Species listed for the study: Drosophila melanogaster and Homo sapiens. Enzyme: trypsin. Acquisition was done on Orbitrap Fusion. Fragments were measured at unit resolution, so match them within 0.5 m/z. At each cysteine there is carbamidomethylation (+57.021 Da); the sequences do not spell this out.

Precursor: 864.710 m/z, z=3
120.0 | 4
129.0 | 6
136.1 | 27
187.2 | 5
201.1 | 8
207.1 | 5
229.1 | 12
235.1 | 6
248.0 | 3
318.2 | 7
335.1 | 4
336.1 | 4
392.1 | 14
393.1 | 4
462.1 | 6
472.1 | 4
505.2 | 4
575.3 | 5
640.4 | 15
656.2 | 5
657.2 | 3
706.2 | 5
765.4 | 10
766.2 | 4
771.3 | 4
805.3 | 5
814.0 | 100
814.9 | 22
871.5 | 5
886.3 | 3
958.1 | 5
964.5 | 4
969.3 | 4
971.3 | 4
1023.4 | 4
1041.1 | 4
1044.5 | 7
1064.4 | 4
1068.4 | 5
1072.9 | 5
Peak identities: y(2) (335.1); y(3) (472.1); y(5) (656.2); y(6) (771.3); y(7) (886.3); y(13)^2+ (765.4); y(14)^2+ (814.0); y(15)^2+ (871.5); y(17)^2+ (964.5); y(18)^2+ (1044.5); b(2) (229.1); b(3) (392.1); b(4) (505.2); y(2)-NH3 (318.2); a(2) (201.1); Y immonium (136.1); b(3) M+1 (393.1)
Match: DLYICSVDPPGCTDIDDALHCR
Posterior probability: 0.99
Mods: only the fixed ones; Molecular formula: C107H166N30O39S3; Calculated monoisotopic mass: 2591.1091 Da; Intensity explained: 62%; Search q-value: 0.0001; Protein match: Exosome complex exonuclease RRP44 (Dis3, Q9BI20)